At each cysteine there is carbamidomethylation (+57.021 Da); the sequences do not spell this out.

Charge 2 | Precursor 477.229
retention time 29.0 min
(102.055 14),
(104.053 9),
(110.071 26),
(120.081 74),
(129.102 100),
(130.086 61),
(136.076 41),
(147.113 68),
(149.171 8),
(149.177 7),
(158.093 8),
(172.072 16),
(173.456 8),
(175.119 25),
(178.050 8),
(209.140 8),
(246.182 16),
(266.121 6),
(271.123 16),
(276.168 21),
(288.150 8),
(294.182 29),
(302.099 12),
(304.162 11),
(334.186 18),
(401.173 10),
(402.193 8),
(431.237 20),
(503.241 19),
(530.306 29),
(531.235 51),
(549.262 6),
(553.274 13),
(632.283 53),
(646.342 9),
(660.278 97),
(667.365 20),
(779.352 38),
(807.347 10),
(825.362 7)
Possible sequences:
#1 MRNEEFK, almost certain
Modified residues: none
Calculated mass: 952.4437 Da
Intensity explained: 66%
Cleavages seen: 5 of 6
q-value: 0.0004
Precursor neutral mass: 952.443 Da
Stretches of unproven order: M1-R2
Assignments:
  102.055 immonium E
  104.053 immonium M
  120.081 immonium F
  129.102 y1-H2O+
  130.086 y1-NH3+
  147.113 y1+
  266.121 b4++
  271.123 b2-NH3+
  288.150 b2+
  294.182 y2+
  402.193 b3+
  503.241 a4+
  531.235 b4+
  632.283 a5+
  660.278 b5+
  779.352 a6+
  807.347 b6+

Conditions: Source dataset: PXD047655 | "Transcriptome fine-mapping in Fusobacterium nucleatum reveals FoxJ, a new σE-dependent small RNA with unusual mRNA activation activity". Material from Fusobacterium nucleatum subsp. nucleatum ATCC 23726 was analysed. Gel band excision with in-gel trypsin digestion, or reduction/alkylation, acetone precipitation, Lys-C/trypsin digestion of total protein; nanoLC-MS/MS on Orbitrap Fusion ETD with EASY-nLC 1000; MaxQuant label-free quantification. Conditions of this sample: strain: ATCC 23726; material: cells; genome: NZ_CP028109.1. Digestion of the proteins employed trypsin. The instrument was Orbitrap Fusion, and the fragmentation method was HCD.